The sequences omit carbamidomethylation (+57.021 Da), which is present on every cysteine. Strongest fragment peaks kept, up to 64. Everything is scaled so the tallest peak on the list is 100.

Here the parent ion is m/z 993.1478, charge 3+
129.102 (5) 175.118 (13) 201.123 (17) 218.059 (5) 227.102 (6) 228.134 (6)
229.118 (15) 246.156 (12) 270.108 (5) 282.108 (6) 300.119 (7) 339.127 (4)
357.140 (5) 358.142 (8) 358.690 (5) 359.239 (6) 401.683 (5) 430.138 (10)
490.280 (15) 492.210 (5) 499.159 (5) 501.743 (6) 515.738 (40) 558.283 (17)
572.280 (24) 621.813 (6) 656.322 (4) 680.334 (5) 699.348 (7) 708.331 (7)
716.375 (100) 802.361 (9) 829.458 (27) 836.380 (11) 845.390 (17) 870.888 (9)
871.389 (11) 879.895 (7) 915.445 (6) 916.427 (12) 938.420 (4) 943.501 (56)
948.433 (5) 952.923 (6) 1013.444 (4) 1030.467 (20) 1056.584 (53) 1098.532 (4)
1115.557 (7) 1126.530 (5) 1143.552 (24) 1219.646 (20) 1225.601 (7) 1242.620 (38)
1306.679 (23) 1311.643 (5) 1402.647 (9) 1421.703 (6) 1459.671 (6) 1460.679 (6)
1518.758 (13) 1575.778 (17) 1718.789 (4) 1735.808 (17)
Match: DLIDNHHANLVCGPDSYLNLPEMIAR
Assignment confidence: high
Elemental formula: C128H201N37O41S2; Calculated mass: 2976.4222 Da; Error: -0.2 ppm; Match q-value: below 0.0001; Source protein: tRNA-2-methylthio-N(6)-dimethylallyladenosine synthase (miaB, A0A2D3LI31); Species: Prevotella intermedia; Measured neutral mass: 2976.422 Da; Residues the ladder does not order: D1-L2, I3-H6, P21-E22
Explained peaks:
129.102 (5)[unassigned] 175.118 (13)[y1] 201.123 (17)[a2] 218.059 (5)[int CG] 227.102 (6)[int PE] 228.134 (6)[int NL]
229.118 (15)[b2] 246.156 (12)[y2] 270.108 (5)[int GPD] 282.108 (6)[int PDS-H2O] 300.119 (7)[int PDS] 339.127 (4)[unassigned]
357.140 (5)[int GPDS] 358.142 (8)[int PEM] 358.690 (5)[y6^2+] 359.239 (6)[y3] 401.683 (5)[unassigned] 430.138 (10)[int CGPD]
490.280 (15)[y4] 492.210 (5)[unassigned] 499.159 (5)[unassigned] 501.743 (6)[unassigned] 515.738 (40)[b9^2+] 558.283 (17)[unassigned]
572.280 (24)[b10^2+] 621.813 (6)[b11^2+] 656.322 (4)[unassigned] 680.334 (5)[a6] 699.348 (7)[y6-NH3] 708.331 (7)[b6]
716.375 (100)[y6] 802.361 (9)[unassigned] 829.458 (27)[y7] 836.380 (11)[b15^2+] 845.390 (17)[b7] 870.888 (9)[b16-H2O^2+]
871.389 (11)[b16-NH3^2+] 879.895 (7)[b16^2+] 915.445 (6)[unassigned] 916.427 (12)[b8] 938.420 (4)[unassigned] 943.501 (56)[y8]
948.433 (5)[unassigned] 952.923 (6)[unassigned] 1013.444 (4)[b9-NH3] 1030.467 (20)[b9] 1056.584 (53)[y9] 1098.532 (4)[unassigned]
1115.557 (7)[a10] 1126.530 (5)[b10-NH3] 1143.552 (24)[b10] 1219.646 (20)[y10] 1225.601 (7)[b11-NH3] 1242.620 (38)[b11]
1306.679 (23)[y11] 1311.643 (5)[unassigned] 1402.647 (9)[b12] 1421.703 (6)[y12] 1459.671 (6)[b13] 1460.679 (6)[b13 isotope]
1518.758 (13)[y13] 1575.778 (17)[y14] 1718.789 (4)[y15-NH3] 1735.808 (17)[y15]

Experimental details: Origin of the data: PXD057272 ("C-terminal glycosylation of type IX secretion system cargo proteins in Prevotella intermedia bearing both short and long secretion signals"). Biological source: Prevotella intermedia ATCC 25611 = DSM 20706. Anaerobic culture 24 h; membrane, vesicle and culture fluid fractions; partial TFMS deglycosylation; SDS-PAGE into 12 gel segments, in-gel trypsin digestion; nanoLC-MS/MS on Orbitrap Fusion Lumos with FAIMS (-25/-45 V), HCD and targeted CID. The sample: strain: ATCC 25611; medium: brain-heart infusion and tryptic soy broth with hemin, vitamin K and cysteine; time: 24 h growth. The digest was prepared with trypsin. The mass spectrometer was Orbitrap Fusion Lumos.